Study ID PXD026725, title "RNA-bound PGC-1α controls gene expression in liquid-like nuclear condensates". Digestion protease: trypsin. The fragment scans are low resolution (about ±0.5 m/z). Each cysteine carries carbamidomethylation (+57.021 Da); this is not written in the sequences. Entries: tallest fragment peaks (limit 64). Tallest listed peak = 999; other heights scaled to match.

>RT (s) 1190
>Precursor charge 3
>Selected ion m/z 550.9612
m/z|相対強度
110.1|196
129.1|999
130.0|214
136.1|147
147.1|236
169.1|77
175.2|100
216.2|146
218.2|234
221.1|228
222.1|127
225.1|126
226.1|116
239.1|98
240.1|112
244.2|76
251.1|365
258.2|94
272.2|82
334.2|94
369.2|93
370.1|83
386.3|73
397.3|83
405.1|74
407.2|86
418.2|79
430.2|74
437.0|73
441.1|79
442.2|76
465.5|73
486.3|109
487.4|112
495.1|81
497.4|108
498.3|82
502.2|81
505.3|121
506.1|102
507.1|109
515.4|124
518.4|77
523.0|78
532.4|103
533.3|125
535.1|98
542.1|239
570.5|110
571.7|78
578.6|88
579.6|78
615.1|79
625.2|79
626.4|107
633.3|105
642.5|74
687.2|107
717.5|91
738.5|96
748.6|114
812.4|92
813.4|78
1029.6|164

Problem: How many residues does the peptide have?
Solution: Its length is 15 residues.

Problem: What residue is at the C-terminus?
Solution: K, lysine.

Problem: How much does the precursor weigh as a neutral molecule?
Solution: Result 1649.862 Da; calc: (m/z − 1.00728) × 3.

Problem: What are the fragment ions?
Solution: 147.1 y1, 218.2 y2, 505.3 y5, 633.3 y6, 748.6 y7, 1029.6 y10, 515.4 y10++, 687.2 y13++, 717.5 b13++, 129.1 y1-H2O, 386.3 y4-H2O, 570.5 y11-H2O++, 251.1 a2, 136.1 Imm-Y

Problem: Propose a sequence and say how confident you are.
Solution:
  DYSKKPALDKTADAK (prob. 99%)

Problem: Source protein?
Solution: Pyridoxal phosphate homeostasis protein (Plpbp, Q9Z2Y8), residues 251 to 265.

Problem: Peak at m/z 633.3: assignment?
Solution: m/z 633.3 = y6; the last 6 residues (KTADAK), charge 1+.

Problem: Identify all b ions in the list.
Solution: b13.

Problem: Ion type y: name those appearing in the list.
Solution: y1, y2, y5, y6, y7, y10 and y13.